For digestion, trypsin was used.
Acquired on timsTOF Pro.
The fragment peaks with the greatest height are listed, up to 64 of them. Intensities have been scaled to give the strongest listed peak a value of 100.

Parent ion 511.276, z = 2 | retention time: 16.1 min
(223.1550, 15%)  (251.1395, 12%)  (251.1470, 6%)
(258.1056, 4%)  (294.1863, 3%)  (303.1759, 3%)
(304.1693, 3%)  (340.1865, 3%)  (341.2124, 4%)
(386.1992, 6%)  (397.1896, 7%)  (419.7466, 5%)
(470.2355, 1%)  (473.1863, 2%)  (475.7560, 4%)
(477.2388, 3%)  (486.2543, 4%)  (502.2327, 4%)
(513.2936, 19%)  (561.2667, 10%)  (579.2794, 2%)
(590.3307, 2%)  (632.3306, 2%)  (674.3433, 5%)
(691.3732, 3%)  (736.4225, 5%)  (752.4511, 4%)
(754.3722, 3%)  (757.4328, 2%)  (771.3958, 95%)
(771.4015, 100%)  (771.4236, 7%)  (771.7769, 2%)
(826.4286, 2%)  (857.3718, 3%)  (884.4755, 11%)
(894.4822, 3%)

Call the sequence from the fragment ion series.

The neutral mass calculated from the precursor m/z 511.276 and charge 2+ is 1020.537 Da.

y series, reading in from the C-terminus, initial value water plus a proton (19.018):
y2 303.1759: +284.1581 = perhaps Q + R (order unknown)
y4 561.2667: +258.0908 = perhaps E + E
y5 674.3433: +113.0766 = L/I
y6 771.4015: +97.0582 = P
y7 884.4755: +113.0740 = L/I
Remaining mass between the last y ion and MH+: 137.07 = H

b ladder from the N-terminus, baseline proton = 1.007:
b2 251.1470: +250.1397 = perhaps H + L/I (order unknown)
b ion 590.3307: +339.1837 = an unresolved gap
From the end of the b ladder to the whole peptide (MH+, less water): 413.20 = an unresolved gap

The complement of y 561.2667 lies 129.05 from b 590.3307: E
The complement of y 303.1759 lies 129.05 from b 590.3307: E

Partial sequence: HLPLEE[gap 284.1581]. Mass does not tell L from I, so L stands for either.

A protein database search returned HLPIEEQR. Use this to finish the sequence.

The gap of 284.1581 is QR, calculated 284.160.
Calculated mass 1020.535 Da; observed 1020.537 Da.

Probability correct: 0.99
Labelled peaks: a(2)+ = 223.1550; b(2)+ = 251.1470; internal EQ = 258.1056; y(2)+ = 303.1759; internal PIE = 340.1865; y(6)++ = 386.1992; y(4)+ = 561.2667; b(5)+ = 590.3307; y(5)+ = 674.3433; y(6)-NH3+ = 754.3722; y(6)+ = 771.4015; y(7)+ = 884.4755